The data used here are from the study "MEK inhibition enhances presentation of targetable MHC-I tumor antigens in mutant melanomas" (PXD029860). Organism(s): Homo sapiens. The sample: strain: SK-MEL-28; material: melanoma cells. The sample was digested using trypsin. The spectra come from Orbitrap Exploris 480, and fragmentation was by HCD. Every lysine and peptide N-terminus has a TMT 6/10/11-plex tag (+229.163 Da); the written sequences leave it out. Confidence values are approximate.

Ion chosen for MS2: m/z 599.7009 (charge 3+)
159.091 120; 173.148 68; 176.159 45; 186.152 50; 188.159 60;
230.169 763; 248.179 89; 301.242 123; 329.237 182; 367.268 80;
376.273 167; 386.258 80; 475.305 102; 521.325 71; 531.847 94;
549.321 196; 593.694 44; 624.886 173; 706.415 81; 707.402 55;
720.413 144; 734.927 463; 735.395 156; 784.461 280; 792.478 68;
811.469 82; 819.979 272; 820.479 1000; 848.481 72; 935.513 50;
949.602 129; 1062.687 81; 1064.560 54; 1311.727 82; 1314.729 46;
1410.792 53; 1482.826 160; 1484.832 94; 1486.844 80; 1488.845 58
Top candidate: VGYWLSEKK
ID confidence: 99%
PTMs: only the fixed ones; Precursor error: +0.2 ppm; Bond coverage: 8 of 8; From protein: Inositol-tetrakisphosphate 1-kinase (ITPK1, Q13572); Residues whose order the peaks leave open: none
Marked peaks: imm. W 159.09, intact tag 230.17, a(1) 301.24, b(1) 329.24, y(2)++ 367.27, y(1) 376.27, b(2) 386.26, y(4)++ 475.31, a(3) 521.33, y(5)++ 531.85, b(3) 549.32, precursor-H2O+++ 593.69, y(6)++ 624.89, y(7)++ 706.42, a(4) 707.40, y(8)++ 734.93, b(4) 735.40, b(5) 848.48, b(6) 935.51, y(4) 949.60, y(5) 1062.69, b(7) 1064.56